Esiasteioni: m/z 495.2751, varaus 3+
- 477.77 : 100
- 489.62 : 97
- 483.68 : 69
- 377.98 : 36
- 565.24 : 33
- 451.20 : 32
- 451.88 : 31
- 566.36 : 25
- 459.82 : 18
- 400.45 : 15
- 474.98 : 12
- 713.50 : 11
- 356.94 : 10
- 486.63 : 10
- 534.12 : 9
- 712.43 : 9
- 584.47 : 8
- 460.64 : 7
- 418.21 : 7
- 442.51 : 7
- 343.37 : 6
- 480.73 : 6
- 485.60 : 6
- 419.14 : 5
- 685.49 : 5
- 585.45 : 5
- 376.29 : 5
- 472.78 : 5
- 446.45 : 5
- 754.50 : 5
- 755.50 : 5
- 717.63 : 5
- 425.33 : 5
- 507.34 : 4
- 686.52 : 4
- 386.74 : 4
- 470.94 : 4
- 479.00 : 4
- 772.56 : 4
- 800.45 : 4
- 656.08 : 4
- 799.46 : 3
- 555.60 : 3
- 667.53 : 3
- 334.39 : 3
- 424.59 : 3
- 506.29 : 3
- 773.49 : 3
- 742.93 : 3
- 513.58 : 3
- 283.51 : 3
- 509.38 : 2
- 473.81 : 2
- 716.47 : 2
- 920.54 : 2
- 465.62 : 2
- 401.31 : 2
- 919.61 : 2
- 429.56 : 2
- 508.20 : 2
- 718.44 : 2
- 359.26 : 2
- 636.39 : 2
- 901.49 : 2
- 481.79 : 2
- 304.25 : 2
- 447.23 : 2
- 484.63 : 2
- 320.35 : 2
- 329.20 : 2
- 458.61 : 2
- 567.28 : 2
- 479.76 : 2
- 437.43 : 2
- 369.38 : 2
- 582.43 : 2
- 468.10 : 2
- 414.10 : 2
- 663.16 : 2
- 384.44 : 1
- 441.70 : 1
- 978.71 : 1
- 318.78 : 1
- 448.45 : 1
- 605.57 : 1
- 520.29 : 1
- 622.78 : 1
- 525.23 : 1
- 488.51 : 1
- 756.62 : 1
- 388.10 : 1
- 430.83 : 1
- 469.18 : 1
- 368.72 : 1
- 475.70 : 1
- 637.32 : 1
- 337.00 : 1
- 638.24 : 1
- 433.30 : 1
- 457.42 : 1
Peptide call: [TMT6plex]-LGLATSFFNER (prob. 99%)
Elemental formula: C65[13C]4H107N16[15N]O19 | Monoisotopic mass: 1482.8034 Da | Error: +0.1 ppm | Intensity explained: 37% | Protein's organism: Homo sapiens | Neutral mass: 1482.803 Da | Stretches of unproven order: L1-L3, N9-R11
What each peak is: 356.94 = y5++, 377.98 = b6-H2O++, 400.45 = y6++ or b2, 418.21 = y3, 451.20 = y7++, 486.63 = y8++, 489.62 = prec-H2O+++, 534.12 = b8++ or y9-H2O++, 565.24 = y4, 584.47 = b4, 685.49 = b5, 712.43 = y5, 772.56 = b6, 799.46 = y6, 919.61 = b7

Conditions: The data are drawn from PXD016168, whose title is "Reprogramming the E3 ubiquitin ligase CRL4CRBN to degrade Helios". The analysed material came from Homo sapiens. Sample details: run type: fraction series; strain: Jurkat; material: cells; health: T-cell acute lymphoblastic leukemia cell line; time: 4 hours; tmt channels: vehicle (DMSO) x3, ALV1 1 µM, ALV2 1 µM; fraction: 19. The proteins had been digested by trypsin. Note that the data were acquired on Orbitrap Fusion Lumos with CID fragmentation. Fragment masses are of low resolution, good to about 0.5 m/z.